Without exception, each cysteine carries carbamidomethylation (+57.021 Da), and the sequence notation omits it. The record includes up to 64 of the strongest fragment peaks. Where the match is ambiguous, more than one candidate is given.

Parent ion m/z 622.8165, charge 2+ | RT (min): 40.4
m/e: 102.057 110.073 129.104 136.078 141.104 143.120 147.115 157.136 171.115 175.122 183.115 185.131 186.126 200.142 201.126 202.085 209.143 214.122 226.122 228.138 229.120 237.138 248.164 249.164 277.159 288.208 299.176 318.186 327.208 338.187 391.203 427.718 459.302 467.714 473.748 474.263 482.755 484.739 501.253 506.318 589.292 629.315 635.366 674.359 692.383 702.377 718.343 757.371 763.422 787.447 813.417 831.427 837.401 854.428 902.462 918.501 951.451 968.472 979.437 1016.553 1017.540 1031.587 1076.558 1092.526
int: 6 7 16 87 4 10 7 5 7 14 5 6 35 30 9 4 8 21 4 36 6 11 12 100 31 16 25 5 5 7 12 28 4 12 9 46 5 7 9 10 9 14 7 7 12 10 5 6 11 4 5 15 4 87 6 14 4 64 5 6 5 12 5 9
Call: YINPQQYYR
Posterior probability: 0.85
Lower-ranked matches: YLNPQQYYR (prob. 0.15)
The I/L forms fit the peaks equally well.
Modifications: none
Formula: C58H81N15O16
Calculated mass: 1243.5986 Da
Error: +16.0 ppm
Backbone bonds with an ion: 7 of 8
Neutral mass: 1243.618 Da
Residues the ladder does not order: Y1-I2
Labelled peaks, assuming the first: 249.164 a2 | 854.428 y6 | 136.078 immonium Y | 968.472 y7 | 228.138 int IN | 277.159 b2 | 200.142 int IN-CO | 427.718 y6(2+) | 629.315 y4 | 175.122 y1 | 391.203 b3 | 501.253 y3 | 484.739 y7(2+) | 338.187 y2 | 757.371 y5 | 226.122 int PQ | 951.451 y7-NH3 | 837.401 y6-NH3
Probably mixed in: HVVGLEGANSAEIDPETK (3+, m/z 622.65): 147.115 y1 | 237.138 b2 | 248.164 y2 | 474.263 y4 | 506.318 b5 | 589.292 y5 | 692.383 b7 | 702.377 y6 | 763.422 b8 | 831.427 y7 | 902.462 y8

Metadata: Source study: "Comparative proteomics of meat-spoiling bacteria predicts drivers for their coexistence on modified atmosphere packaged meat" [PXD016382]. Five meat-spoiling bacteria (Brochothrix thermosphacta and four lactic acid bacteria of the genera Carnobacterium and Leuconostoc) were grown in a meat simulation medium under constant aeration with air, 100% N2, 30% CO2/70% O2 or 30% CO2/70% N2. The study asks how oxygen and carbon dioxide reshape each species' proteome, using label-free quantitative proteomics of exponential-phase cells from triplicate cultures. The sample: material: bacterial cells; medium: meat simulation medium; time: exponential growth phase. Proteolysis was carried out with trypsin. The peptide ions were fragmented by HCD; the mass spectrometer was Q Exactive HF-X.